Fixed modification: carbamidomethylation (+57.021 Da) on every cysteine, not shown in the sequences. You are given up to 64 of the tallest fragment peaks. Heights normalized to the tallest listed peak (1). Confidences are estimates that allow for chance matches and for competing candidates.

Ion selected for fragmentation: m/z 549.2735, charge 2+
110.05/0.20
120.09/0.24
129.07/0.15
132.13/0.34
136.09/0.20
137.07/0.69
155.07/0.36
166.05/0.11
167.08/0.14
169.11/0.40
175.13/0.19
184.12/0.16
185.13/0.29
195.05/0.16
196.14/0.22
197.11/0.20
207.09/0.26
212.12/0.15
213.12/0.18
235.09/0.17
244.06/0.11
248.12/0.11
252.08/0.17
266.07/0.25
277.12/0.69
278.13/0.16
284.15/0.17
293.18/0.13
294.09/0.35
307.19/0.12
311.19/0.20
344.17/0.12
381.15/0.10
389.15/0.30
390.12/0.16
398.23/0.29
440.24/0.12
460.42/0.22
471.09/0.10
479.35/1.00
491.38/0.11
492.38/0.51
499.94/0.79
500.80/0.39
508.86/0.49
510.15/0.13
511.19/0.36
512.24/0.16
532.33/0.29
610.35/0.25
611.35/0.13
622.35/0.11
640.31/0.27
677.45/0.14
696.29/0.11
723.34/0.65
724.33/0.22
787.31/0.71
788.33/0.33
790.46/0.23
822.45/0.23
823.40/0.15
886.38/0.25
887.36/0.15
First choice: NPVM(ox)ELNEK(+8) [very high, 99%]
Modifications: oxidation on M4 and a heavy SILAC label on K9
Elemental formula: C39[13C]6H76N10[15N]2O17S
Theoretical neutral mass: 1096.5314 Da
Error: +0.9 ppm
Matched intensity: 35%
Measured neutral mass: 1096.532 Da
Fragment assignments:
110.05/0.20 ?
120.09/0.24 ?
129.07/0.15 ?
132.13/0.34 ?
136.09/0.20 ?
137.07/0.69 y1-H2O
155.07/0.36 y1
166.05/0.11 ?
167.08/0.14 ?
169.11/0.40 ?
175.13/0.19 ?
184.12/0.16 a2
185.13/0.29 ?
195.05/0.16 b2-NH3
196.14/0.22 ?
197.11/0.20 ?
207.09/0.26 ?
212.12/0.15 b2
213.12/0.18 ?
235.09/0.17 ?
244.06/0.11 ?
248.12/0.11 ?
252.08/0.17 ?
266.07/0.25 y2-H2O
277.12/0.69 ?
278.13/0.16 ?
284.15/0.17 y2
293.18/0.13 b3-H2O
294.09/0.35 b3-NH3
307.19/0.12 ?
311.19/0.20 b3
344.17/0.12 ?
381.15/0.10 y3-NH3
389.15/0.30 ?
390.12/0.16 ?
398.23/0.29 y3
440.24/0.12 b4-H2O
460.42/0.22 ?
471.09/0.10 ?
479.35/1.00 ?
491.38/0.11 ?
492.38/0.51 y8^2
499.94/0.79 ?
500.80/0.39 ?
508.86/0.49 ?
510.15/0.13 ?
511.19/0.36 y4
512.24/0.16 y4 13C
532.33/0.29 ?
610.35/0.25 ?
611.35/0.13 ?
622.35/0.11 ?
640.31/0.27 y5
677.45/0.14 ?
696.29/0.11 ?
723.34/0.65 ?
724.33/0.22 ?
787.31/0.71 y6
788.33/0.33 y6 13C
790.46/0.23 ?
822.45/0.23 ?
823.40/0.15 ?
886.38/0.25 y7
887.36/0.15 y7 13C

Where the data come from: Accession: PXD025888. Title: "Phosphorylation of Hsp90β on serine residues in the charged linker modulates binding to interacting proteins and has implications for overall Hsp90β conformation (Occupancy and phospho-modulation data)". The sample comes from Homo sapiens. Spectra were acquired on Orbitrap Fusion. MS2 resolution: low (0.5 m/z tolerance).